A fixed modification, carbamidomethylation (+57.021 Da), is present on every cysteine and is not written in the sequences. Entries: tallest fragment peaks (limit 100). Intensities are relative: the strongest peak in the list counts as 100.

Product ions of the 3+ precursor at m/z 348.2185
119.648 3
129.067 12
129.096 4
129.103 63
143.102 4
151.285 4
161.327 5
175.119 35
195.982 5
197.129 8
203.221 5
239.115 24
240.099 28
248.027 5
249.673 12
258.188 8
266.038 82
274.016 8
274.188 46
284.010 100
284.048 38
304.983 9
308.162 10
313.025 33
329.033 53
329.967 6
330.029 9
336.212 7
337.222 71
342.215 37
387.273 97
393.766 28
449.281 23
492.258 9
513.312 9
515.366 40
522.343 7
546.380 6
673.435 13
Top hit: QQIGTKLVR, 0.99
Modified residues: none
Calculated monoisotopic mass: 1041.6295 Da
Error: +4.0 ppm
Share of listed intensity explained: 48%
Source protein: Phosphatase and actin regulator 2 (PHACTR2, O75167)
Species: Homo sapiens
Measured neutral mass: 1041.634 Da
Peak labels: 175.119 y1, 239.115 b2-18, 240.099 b2-17, 249.673 y4-17^2, 258.188 y4^2, 274.188 y2, 337.222 y6^2, 342.215 parent-18^3, 387.273 y3, 393.766 y7^2, 449.281 y8-17^2, 515.366 y4, 673.435 y6

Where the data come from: Source species: Homo sapiens. Proteolysis: trypsin. Method used for fragmentation: HCD.